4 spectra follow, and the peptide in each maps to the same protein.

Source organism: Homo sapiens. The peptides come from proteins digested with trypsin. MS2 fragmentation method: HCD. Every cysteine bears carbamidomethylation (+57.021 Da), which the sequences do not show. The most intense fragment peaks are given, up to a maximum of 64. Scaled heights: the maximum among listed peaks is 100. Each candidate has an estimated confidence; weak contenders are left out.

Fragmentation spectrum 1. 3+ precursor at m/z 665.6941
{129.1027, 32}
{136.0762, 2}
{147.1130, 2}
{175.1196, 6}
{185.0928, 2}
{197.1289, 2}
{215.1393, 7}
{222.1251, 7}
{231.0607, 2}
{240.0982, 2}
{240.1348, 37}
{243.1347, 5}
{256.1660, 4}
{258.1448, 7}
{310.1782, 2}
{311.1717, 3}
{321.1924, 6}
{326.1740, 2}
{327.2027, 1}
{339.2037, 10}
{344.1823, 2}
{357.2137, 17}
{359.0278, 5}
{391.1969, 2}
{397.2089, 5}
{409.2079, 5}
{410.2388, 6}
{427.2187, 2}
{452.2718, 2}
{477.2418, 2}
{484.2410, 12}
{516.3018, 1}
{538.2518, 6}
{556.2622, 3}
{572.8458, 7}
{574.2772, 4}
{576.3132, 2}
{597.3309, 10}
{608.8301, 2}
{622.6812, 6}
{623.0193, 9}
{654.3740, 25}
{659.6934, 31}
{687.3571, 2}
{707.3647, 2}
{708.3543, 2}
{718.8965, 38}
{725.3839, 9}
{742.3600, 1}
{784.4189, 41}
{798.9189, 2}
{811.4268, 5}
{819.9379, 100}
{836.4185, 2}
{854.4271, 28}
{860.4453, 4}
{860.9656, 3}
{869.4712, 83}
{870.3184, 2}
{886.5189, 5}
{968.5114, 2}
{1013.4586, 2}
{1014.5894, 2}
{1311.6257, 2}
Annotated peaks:
ion	m/z
y1 +R	175.1196
y8^2+	452.2718
y9^2+ +Q	516.3018
y10^2+ +L	572.8458
y11^2+ +Y	654.3740
y12^2+ +E	718.8965
y13^2+ +M	784.4189
y14^2+ +A	819.9379
y15^2+ +V	869.4712
y16^3+ +K	622.6812
b2 +EK	258.1448
b3 +V	357.2137
y8-17	886.5189
y14-17^2+	811.4268
y15-17^2+	860.9656
b2-18	240.1348
b3-18	339.2037
b4-18	410.2388
parent-18^3+	659.6934
int LT-18	197.1289
int LT	215.1393
immonium Y	136.0762
y16^3+ 13C	623.0193
Likeliest peptide: EKVAMEYLQSASRILTR
Assignment confidence: very high

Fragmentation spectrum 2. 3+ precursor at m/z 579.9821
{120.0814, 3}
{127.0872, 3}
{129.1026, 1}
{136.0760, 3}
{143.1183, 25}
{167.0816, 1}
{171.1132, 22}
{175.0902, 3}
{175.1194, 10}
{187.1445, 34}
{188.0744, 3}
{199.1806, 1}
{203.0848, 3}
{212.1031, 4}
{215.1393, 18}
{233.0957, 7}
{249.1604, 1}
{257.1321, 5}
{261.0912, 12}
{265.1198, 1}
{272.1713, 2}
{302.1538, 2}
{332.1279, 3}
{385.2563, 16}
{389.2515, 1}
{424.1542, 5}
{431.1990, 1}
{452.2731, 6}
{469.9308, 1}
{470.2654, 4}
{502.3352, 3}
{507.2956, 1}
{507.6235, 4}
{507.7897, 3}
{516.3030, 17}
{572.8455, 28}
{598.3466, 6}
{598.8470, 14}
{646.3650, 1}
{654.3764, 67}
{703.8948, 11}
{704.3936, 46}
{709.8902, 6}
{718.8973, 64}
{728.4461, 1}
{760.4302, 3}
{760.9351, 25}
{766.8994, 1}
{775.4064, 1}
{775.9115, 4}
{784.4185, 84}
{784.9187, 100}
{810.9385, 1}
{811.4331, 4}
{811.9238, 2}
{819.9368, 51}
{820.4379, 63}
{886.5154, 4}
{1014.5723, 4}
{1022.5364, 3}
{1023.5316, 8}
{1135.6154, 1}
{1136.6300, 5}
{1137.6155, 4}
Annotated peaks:
ion	m/z
y1 +R	175.1194
y3 +LT	389.2515
y4 +I	502.3352
y8^2+	452.2731
y9^2+ +Q	516.3030
y10^2+ +L	572.8455
y11^2+ +Y	654.3764
y12^2+ +E	718.8973
y13^2+ +M	784.4185
y14^2+ +A	819.9368
b2 +VA	171.1132
b3 +M	302.1538
b4 +E	431.1990
y6-17	728.4461
y8-17	886.5154
y9-17	1014.5723
y9-18^2+	507.2956
y9-17^2+	507.7897
y12-18^2+	709.8902
y13-18^2+	775.4064
y13-17^2+	775.9115
y14-18^2+	810.9385
a2	143.1183
int AM-28	175.0902
int LT-28	187.1445
int AM	203.0848
int LT	215.1393
int ME-28	233.0957
int ME	261.0912
int AME	332.1279
int MEY	424.1542
immonium Y	136.0760
y13^2+ 13C	784.9187
y14^2+ 13C	820.4379
Likeliest peptide: VAMEYLQSASRILTR
Assignment confidence: very high

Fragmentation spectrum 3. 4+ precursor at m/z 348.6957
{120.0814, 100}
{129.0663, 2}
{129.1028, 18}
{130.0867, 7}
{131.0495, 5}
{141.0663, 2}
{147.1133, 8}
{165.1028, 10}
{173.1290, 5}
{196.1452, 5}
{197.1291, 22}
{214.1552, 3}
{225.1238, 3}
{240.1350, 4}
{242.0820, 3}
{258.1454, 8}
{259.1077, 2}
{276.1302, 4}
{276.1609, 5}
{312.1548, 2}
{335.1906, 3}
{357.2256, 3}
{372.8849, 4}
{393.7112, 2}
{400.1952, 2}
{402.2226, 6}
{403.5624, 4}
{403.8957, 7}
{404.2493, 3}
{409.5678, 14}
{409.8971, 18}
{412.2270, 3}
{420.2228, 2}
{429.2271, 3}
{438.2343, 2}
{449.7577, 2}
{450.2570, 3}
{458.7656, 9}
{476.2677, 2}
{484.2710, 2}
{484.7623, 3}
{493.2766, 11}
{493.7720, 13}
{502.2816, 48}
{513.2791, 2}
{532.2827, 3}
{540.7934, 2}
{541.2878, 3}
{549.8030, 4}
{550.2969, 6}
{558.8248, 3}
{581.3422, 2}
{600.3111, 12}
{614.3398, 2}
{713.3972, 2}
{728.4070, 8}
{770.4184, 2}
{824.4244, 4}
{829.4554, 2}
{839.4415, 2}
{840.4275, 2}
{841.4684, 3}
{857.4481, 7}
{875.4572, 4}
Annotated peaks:
ion	m/z
y1 +K	147.1133
y3 +KE	404.2493
y6^2+ +RQD	402.2226
y7^2+ +L	458.7656
y8^2+ +S	502.2816
y8^3+	335.1906
y9^2+ +L	558.8248
y9^3+	372.8849
y1-18	129.1028
y1-17	130.0867
y2-18	258.1454
y6-17^2+	393.7112
y7-18^2+	449.7577
y7-17^2+	450.2570
y8-18^2+	493.2766
y8-17^2+	493.7720
b2-17	259.1077
b6-17	728.4070
b9-18^2+	549.8030
b9-17^2+	550.2969
int SLR	357.2256
int RQD	400.1952
int LRQD	513.2791
immonium F	120.0814
Likeliest peptide: FQLSLRQDKEK
Assignment confidence: very high

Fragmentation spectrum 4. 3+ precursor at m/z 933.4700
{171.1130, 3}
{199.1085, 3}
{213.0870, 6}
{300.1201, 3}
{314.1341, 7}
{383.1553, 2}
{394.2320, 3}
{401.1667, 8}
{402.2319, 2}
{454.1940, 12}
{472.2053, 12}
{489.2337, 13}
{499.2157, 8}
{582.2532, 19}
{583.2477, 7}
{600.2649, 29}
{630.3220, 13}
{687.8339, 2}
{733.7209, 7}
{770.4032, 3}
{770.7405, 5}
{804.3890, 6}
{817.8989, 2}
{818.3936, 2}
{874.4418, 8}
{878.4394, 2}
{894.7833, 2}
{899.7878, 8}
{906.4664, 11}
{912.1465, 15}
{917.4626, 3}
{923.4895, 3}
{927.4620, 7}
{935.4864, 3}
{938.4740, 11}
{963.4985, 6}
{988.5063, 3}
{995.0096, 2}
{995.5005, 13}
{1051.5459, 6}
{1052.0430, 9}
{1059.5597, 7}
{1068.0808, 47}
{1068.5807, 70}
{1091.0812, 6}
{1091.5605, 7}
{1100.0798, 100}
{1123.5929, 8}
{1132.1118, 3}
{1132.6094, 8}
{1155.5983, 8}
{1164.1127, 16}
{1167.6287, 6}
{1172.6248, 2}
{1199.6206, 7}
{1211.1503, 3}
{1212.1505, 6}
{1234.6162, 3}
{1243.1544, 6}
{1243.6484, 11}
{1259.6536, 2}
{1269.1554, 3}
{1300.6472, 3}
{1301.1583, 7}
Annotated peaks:
ion	m/z
y7^2+	394.2320
y11	1259.6536
y11^2+	630.3220
y12^2+ +D	687.8339
y14^2+ +M(+15.99)L	817.8989
y15^2+ +L	874.4418
y16^2+ +Q	938.4740
y17^2+ +L	995.0096
y19^2+ +PL	1100.0798
y20^2+ +Q	1164.1127
y21^2+ +A	1199.6206
y22^2+ +S	1243.1544
y23^2+ +D	1300.6472
y24^3+ +P	899.7878
b2 +TP	199.1085
b3 +D	314.1341
b4 +S	401.1667
b5 +A	472.2053
b6 +Q	600.2649
b9 +PLL	923.4895
b10 +Q	1051.5459
y19-64^2+	1068.0808
y19-18^2+	1091.0812
y19-17^2+	1091.5605
y20-64^2+	1132.1118
y20-17^2+	1155.5983
y21-64^2+	1167.6287
y22-64^2+	1211.1503
y22-17^2+	1234.6162
b4-18	383.1553
b5-18	454.1940
b6-18	582.2532
b9-17	906.4664
a2	171.1130
parent-64^3+	912.1465
parent-18^3+	927.4620
int PD	213.0870
int PDS	300.1201
int PDSAQ	499.2157
y14^2+ 13C	818.3936
y19-64^2+ 13C	1068.5807
y20-64^2+ 13C	1132.6094
y22^2+ 13C	1243.6484
y23^2+ 13C	1301.1583
Likeliest peptide: TPDSAQPLLQLM(+15.99)LDVEEDRLASQGR
Assignment confidence: very high

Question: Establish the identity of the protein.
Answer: Receptor-type tyrosine-protein phosphatase R (PTPRR, Q15256).

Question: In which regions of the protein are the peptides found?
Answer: FQLSLRQDKEK (255-265), EKVAMEYLQSASRILTR (364-380), VAMEYLQSASRILTR (366-380), TPDSAQPLLQLMLDVEEDRLASQGR (557-581).

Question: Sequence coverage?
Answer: 8%, that is 53 of 657 residues.